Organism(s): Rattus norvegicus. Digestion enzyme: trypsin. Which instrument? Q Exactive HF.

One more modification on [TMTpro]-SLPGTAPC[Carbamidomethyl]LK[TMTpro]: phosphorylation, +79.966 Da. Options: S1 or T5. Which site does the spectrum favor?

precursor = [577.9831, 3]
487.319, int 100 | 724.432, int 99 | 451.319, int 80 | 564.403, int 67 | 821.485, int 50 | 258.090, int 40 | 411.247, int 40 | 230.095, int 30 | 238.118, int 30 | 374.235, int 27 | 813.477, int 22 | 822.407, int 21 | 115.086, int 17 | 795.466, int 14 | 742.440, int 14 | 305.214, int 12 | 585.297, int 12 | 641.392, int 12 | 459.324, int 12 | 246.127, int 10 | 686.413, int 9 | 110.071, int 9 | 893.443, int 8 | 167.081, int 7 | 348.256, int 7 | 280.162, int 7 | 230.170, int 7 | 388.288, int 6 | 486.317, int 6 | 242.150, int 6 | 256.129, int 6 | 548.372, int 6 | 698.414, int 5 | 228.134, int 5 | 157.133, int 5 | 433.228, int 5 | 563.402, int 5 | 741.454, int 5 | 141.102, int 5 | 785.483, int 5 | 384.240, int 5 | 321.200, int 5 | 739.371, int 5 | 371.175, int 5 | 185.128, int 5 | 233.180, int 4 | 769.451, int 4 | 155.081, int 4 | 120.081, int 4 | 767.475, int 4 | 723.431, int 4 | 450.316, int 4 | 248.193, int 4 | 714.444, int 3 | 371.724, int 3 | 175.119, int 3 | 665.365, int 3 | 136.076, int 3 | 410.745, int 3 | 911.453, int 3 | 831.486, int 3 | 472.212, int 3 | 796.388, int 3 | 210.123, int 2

It is S1, and not T5, that fits b1 at 472.212, b2 at 585.297 and b4 at 739.371. The modification lies on S1, hence [TMTpro]-S[Phospho]LPGTAPC[Carbamidomethyl]LK[TMTpro].

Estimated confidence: firm
Matched peaks: 487.319: b2-H3PO4; 724.432: y3; 451.319: y1; 564.403: y2; 821.485: y4; 258.090: internal PC[Carbamidomethyl]; 411.247: y4²⁺; 230.095: internal PC[Carbamidomethyl]-CO; 238.118: internal PGT-H2O; 813.477: b6-H3PO4; 822.407: b5-H2O; 742.440: b5-H3PO4; 305.214: tag ion; 585.297: b2; 641.392: b4-H3PO4; 893.443: b6-H2O; 256.129: internal PGT; 739.371: b4; 371.175: internal PC[Carbamidomethyl]L; 155.081: internal PG; 911.453: b6; 472.212: b1